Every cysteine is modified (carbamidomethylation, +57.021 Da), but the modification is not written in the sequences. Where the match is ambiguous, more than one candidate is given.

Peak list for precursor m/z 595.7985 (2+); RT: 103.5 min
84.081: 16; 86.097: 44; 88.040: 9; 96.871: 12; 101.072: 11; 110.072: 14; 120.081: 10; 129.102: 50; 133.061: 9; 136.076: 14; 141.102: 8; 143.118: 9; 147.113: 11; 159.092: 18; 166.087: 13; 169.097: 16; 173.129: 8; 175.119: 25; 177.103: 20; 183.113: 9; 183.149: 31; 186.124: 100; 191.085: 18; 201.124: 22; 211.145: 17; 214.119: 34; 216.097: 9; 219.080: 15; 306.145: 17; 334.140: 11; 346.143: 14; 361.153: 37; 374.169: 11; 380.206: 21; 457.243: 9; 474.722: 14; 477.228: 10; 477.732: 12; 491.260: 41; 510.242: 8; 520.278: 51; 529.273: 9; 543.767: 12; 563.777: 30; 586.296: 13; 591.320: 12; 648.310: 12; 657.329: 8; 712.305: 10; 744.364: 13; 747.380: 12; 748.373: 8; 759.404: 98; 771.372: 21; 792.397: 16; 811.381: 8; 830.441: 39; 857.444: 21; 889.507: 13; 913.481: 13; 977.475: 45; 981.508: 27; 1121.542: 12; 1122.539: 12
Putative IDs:
1. NVM[+15.9949]APAAPFEK, 99%
Modified residues: oxidation on M3 | Calculated mass: 1189.5801 Da | Precursor error: +1.9 ppm | Cleavages seen: 6 of 10 | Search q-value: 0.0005 | Observed mass: 1189.582 Da | Order not fixed by the main ion series: N1-V2, P5-A6, P8-E10
Interpreted peaks:
84.081: 16 [imm. K-NH3]; 86.097: 44 [n/a]; 88.040: 9 [n/a]; 96.871: 12 [n/a]; 101.072: 11 [n/a]; 110.072: 14 [n/a]; 120.081: 10 [imm. F]; 129.102: 50 [y1-H2O]; 133.061: 9 [n/a]; 136.076: 14 [n/a]; 141.102: 8 [n/a]; 143.118: 9 [n/a]; 147.113: 11 [y1]; 159.092: 18 [n/a]; 166.087: 13 [n/a]; 169.097: 16 [n/a]; 173.129: 8 [n/a]; 175.119: 25 [n/a]; 177.103: 20 [n/a]; 183.113: 9 [n/a]; 183.149: 31 [n/a]; 186.124: 100 [a2]; 191.085: 18 [n/a]; 201.124: 22 [n/a]; 211.145: 17 [n/a]; 214.119: 34 [b2]; 216.097: 9 [n/a]; 219.080: 15 [n/a]; 306.145: 17 [n/a]; 334.140: 11 [n/a]; 346.143: 14 [n/a]; 361.153: 37 [b3]; 374.169: 11 [int(PFE)]; 380.206: 21 [y7++]; 457.243: 9 [n/a]; 474.722: 14 [n/a]; 477.228: 10 [n/a]; 477.732: 12 [n/a]; 491.260: 41 [n/a]; 510.242: 8 [n/a]; 520.278: 51 [y4]; 529.273: 9 [n/a]; 543.767: 12 [n/a]; 563.777: 30 [n/a]; 586.296: 13 [n/a]; 591.320: 12 [y5]; 648.310: 12 [n/a]; 657.329: 8 [n/a]; 712.305: 10 [n/a]; 744.364: 13 [n/a]; 747.380: 12 [n/a]; 748.373: 8 [n/a]; 759.404: 98 [y7]; 771.372: 21 [n/a]; 792.397: 16 [n/a]; 811.381: 8 [n/a]; 830.441: 39 [y8]; 857.444: 21 [n/a]; 889.507: 13 [n/a]; 913.481: 13 [y9-CH4SO]; 977.475: 45 [y9]; 981.508: 27 [n/a]; 1121.542: 12 [n/a]; 1122.539: 12 [n/a]

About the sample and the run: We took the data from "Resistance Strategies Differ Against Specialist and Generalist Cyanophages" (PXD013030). Sample conditions: organism: Synechococcus; treatment: cyanophage infection. The enzyme used for digestion was trypsin. These are HCD spectra acquired on Q Exactive.